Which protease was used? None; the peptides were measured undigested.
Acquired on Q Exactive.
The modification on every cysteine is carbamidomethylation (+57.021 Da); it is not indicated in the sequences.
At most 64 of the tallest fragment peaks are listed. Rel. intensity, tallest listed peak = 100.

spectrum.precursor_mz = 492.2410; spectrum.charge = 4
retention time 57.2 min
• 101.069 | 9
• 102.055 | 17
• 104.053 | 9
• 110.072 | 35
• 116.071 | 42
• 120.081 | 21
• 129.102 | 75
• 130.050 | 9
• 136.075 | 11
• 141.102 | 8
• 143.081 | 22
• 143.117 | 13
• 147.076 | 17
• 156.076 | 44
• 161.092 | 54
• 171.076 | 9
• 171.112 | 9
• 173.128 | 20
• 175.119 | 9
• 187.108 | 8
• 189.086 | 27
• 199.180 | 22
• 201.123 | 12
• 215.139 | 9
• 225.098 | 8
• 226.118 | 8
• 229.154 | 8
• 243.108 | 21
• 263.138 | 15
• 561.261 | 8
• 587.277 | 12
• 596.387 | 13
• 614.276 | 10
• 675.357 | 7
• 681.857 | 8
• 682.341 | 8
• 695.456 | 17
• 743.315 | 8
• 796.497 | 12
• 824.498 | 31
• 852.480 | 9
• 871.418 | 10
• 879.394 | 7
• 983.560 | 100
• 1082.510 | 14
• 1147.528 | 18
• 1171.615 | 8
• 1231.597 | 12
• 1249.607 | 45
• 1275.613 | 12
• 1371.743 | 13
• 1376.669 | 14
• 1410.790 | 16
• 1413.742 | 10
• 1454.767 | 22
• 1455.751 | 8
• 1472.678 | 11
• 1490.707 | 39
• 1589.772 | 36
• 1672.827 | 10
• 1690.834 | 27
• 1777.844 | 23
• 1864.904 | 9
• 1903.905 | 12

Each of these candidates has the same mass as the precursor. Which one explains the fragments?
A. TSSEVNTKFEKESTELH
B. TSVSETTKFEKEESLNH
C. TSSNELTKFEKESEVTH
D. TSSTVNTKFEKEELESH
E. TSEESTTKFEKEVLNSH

D. Looking at matched b and y ions, we get 5 for A, 4 for B, 5 for C, 14 for D and 5 for E.

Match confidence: 99%
Peak labels: 161.092 = a2, 156.076 = y1, 1490.707 = y12, 1589.772 = y13, 110.072 = imm. H, 1690.834 = y14, 189.086 = b2, 1777.844 = y15, 243.108 = y2, 120.081 = imm. F, 1147.528 = y9, 102.055 = imm. E, 1376.669 = y11, 1275.613 = y10, 1472.678 = y12-H2O, 614.276 = y5, 1672.827 = y14-H2O, 871.418 = y7, 1864.904 = y16, 171.076 = b2-H2O, 225.098 = y2-H2O, 743.315 = y6